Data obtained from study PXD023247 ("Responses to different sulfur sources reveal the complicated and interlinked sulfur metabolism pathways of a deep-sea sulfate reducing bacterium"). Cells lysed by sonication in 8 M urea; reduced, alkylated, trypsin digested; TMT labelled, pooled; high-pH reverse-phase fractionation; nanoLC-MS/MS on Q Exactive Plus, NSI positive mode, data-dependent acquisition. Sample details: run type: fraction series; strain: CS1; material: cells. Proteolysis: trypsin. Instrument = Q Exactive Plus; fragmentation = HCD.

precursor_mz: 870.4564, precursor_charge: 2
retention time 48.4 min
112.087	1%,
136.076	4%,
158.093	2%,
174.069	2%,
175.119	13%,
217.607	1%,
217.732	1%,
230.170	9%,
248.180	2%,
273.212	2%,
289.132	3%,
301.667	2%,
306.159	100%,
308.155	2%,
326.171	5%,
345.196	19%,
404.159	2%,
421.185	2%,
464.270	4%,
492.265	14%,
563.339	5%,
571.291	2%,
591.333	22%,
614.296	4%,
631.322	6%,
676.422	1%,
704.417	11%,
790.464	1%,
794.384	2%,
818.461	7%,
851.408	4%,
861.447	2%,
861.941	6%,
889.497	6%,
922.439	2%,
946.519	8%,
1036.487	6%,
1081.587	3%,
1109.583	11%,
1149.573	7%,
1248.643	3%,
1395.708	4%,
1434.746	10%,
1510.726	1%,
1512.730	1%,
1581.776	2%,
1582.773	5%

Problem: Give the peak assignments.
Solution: 175.119 y1, 306.159 y2, 421.185 y3, 631.322 y5, 794.384 y6, 851.408 y7, 922.439 y8, 1036.487 y9, 1149.573 y10, 1248.643 y11, 1395.708 y12, 345.196 b1, 492.265 b2, 591.333 b3, 704.417 b4, 818.461 b5, 889.497 b6, 946.519 b7, 1109.583 b8, 1434.746 b11, 158.093 y1-NH3, 289.132 y2-NH3, 404.159 y3-NH3, 614.296 y5-NH3, 464.270 a2, 563.339 a3, 676.422 a4, 790.464 a5, 1081.587 a8, 861.447 prec-H2O(2+), 861.941 prec-NH3(2+), 326.171 int. PLD, 112.087 imm R-NH3, 136.076 imm Y, 230.170 whole tag

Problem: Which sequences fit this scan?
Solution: (tmt)-DFVINAGYPLDMR 99%

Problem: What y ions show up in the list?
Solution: y1, y2, y3, y5, y6, y7, y8, y9, y10, y11 and y12.

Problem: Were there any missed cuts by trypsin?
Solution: Missed cleavages: none.

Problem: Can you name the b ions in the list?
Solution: b1, b2, b3, b4, b5, b6, b7, b8 and b11.